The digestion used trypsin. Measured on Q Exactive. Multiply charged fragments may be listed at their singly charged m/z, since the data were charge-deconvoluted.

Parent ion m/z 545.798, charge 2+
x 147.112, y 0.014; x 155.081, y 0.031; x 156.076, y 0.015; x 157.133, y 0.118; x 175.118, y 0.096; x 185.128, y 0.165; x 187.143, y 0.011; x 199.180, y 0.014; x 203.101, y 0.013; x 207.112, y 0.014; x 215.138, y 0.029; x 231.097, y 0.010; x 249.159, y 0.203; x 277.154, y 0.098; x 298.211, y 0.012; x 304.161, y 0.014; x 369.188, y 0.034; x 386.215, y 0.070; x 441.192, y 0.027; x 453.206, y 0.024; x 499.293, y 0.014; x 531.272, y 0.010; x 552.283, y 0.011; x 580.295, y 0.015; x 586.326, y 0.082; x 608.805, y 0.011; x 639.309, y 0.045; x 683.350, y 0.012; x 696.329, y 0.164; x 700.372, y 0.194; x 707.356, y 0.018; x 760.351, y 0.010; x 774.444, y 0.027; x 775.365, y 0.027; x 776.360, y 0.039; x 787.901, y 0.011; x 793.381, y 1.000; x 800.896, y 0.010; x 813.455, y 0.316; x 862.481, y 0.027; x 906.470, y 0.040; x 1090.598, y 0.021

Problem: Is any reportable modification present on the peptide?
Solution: Modifications to report: none.

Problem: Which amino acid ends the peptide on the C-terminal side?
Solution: R, that is, arginine.

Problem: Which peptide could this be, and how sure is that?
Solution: AIIPGSVYDR
Reliability: firm
Not ruled out: none

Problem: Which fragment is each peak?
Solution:
155.081 → int(PG)
157.133 → a2+
175.118 → y1+
185.128 → b2+
298.211 → b3+
453.206 → y3+
552.283 → y4+
639.309 → y5+
696.329 → y6+
775.365 → y7-H2O+
776.360 → y7-NH3+
793.381 → y7+
906.470 → y8+

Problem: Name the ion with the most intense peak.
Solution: m/z 793.381: y7+, the last 7 residues (PGSVYDR), charge 1+.